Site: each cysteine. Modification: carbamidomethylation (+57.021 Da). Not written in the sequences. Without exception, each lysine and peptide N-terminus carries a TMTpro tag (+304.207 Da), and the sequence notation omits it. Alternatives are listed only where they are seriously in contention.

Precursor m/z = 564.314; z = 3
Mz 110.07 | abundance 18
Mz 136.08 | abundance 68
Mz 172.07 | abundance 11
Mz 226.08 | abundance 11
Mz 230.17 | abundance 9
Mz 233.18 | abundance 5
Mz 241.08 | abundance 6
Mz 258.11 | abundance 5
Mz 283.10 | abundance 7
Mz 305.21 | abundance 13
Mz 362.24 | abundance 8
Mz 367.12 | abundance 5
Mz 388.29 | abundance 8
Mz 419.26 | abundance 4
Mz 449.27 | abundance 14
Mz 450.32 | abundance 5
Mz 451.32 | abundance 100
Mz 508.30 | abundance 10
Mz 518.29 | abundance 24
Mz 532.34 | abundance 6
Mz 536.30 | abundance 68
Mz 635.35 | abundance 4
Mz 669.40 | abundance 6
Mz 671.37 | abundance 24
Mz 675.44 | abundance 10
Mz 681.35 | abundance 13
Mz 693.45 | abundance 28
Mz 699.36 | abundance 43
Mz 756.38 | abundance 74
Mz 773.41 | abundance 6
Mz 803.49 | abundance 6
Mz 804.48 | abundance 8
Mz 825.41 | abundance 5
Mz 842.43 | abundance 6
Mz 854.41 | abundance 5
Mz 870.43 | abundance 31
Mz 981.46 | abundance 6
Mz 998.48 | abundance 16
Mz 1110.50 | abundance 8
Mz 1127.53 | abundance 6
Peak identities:
451.32 → y1+
693.45 → y3+
362.24 → b1+
449.27 → b2+
536.30 → b3+
699.36 → b4+
756.38 → b5+
870.43 → b6+
998.48 → b7+
1127.53 → b8+
675.44 → y3-H2O+
803.49 → y4-H2O+
804.48 → y4-NH3+
518.29 → b3-H2O+
681.35 → b4-H2O+
981.46 → b7-NH3+
1110.50 → b8-NH3+
508.30 → a3+
671.37 → a4+
842.43 → a6+
172.07 → internal-GN
258.11 → internal-QE
136.08 → immonium Y
305.21 → whole tag
Candidate: GSSYGNQELK
Certainty: 99%
Runners-up: nothing close
Modified residues: only the fixed ones; Calculated mass: 1689.9183 Da; Bonds covered: 9 of 9; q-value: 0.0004; Precursor neutral mass: 1689.920 Da; Order not shown by the fragments: none

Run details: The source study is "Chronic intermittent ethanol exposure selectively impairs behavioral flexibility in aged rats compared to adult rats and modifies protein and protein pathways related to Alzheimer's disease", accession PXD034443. Sample: Rattus norvegicus. Conditions of this sample: material: hippocampus; time: aged (70 weeks old at start); tmt mix: ethanol gavage and water gavage rats; fraction: 24. Cleaved with trypsin. Instrument = Q Exactive HF.